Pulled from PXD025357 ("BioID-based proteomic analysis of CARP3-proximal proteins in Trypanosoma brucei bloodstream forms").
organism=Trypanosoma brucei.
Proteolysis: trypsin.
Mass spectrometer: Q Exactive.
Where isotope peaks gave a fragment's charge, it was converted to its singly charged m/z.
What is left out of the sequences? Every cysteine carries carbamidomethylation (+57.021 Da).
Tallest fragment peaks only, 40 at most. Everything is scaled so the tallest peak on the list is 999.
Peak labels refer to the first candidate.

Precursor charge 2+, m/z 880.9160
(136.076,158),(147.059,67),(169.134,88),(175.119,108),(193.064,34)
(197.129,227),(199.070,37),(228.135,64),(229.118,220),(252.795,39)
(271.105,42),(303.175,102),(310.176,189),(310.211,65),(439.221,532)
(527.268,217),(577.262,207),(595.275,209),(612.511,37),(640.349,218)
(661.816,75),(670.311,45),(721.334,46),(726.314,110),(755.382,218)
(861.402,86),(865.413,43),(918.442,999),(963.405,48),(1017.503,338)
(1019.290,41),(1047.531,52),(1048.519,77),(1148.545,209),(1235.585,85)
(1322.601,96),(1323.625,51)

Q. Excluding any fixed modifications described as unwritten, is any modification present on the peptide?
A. Yes, list cyclisation to pyroglutamate on the N-terminus.

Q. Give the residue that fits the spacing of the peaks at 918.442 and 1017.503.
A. Taking the difference yields 99.061, in agreement with valine (V), residue mass 99.068.

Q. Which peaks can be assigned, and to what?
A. 175.119 -> y1 +R, 303.175 -> y3 +AG, 527.268 -> y5 +SH, 640.349 -> y6 +L, 755.382 -> y7 +D, 918.442 -> y8 +Y, 1017.503 -> y9 +V, 1148.545 -> y10 +M, 1235.585 -> y11 +S, 1322.601 -> y12 +S, 661.816 -> y12 2+, 310.176 -> b3 +[-17.0265]-QVV, 439.221 -> b4 +E, 595.275 -> b6-H2O, 726.314 -> b7-H2O, 229.118 -> internal VE, 136.076 -> imm. Y

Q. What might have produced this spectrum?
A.
1) [-17.0265]-QVVESSMVYDLSHAGR [0.99]